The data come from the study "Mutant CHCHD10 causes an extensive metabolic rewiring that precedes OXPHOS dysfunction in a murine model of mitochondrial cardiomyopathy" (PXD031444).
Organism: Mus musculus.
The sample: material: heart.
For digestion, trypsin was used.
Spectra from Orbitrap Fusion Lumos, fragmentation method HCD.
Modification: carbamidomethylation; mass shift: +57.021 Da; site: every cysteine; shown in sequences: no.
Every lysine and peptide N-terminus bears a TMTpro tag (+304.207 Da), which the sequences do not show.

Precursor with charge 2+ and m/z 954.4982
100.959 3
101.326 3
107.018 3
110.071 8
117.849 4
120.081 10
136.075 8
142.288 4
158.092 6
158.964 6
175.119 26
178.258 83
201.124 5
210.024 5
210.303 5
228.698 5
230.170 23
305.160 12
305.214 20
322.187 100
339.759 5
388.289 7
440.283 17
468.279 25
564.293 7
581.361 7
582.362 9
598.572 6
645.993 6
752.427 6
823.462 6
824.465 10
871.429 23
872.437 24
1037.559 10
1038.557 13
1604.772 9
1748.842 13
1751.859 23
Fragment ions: imm. F at 120.08, imm. Y at 136.08, y1-NH3 at 158.09, y1 at 175.12, internal LS at 201.12, y2-NH3 at 305.16, cleaved tag at 305.21, y2 at 322.19, a1 at 440.28, b1 at 468.28, b2 at 581.36, b4 at 752.43, b5 at 823.46, y7 at 871.43, y7 13C at 872.44, b7 at 1037.56, b7 13C at 1038.56
Putative peptide: YLGNAVDLSSFDFR (99%)
Mods: only the fixed ones
Molecular formula: C81[13C]7H131N19[15N]2O26
Calculated monoisotopic mass: 1906.9750 Da
Mass error: +3.6 ppm
Intensity explained: 56%
Precursor neutral mass: 1906.982 Da